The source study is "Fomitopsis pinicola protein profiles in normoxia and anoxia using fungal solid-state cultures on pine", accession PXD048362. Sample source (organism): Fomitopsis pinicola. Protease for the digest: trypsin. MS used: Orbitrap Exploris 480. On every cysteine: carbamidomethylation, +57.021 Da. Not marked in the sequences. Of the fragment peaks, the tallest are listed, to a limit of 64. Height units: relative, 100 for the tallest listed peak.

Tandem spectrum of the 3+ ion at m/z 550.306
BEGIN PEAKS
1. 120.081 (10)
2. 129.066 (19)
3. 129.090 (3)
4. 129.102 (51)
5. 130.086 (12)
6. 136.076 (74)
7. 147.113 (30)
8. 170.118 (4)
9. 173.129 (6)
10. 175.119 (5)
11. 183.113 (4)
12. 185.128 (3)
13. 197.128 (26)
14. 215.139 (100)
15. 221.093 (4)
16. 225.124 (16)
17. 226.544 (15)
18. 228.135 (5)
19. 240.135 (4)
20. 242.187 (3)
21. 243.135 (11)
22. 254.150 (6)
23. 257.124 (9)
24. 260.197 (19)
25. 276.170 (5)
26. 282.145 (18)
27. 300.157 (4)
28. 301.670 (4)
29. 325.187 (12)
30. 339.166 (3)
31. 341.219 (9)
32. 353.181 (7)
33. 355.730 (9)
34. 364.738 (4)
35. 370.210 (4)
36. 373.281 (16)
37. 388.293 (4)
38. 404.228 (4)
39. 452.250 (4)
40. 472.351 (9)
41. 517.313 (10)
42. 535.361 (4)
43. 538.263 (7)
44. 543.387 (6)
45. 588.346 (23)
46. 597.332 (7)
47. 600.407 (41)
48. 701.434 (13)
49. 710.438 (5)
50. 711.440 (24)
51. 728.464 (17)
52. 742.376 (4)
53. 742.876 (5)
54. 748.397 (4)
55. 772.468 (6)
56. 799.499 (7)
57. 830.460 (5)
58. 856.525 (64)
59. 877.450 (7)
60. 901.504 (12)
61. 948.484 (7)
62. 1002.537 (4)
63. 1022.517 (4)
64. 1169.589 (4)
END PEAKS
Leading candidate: KYNLTQEAIALQTR
Estimated probability: 99%
Modified residues: none | Calculated monoisotopic mass: 1647.8944 Da | Protein match: Pentulose kinase (FOMPIDRAFT_1116683, S8EF49) | Observed mass: 1647.896 Da | Order not fixed by the main ion series: K1-Q6
Marked peaks:
- immonium Y, 136.08
- y5, 588.35
- y6, 701.43
- y8, 901.50
- y4, 517.31
- b7, 877.45
- b8, 948.48
- y7, 772.47
- y1, 175.12
- y2, 276.17
- y3, 404.23
- b6, 748.40
- b5-18^2, 301.67
Further peaks fit a co-eluting peptide: EIGAQGAVLLK [z=2] - y1 147.11, b2 243.14, y2 260.20, b3 300.16, y3 373.28, y4 472.35, y5 543.39, y6 600.41, y9 856.53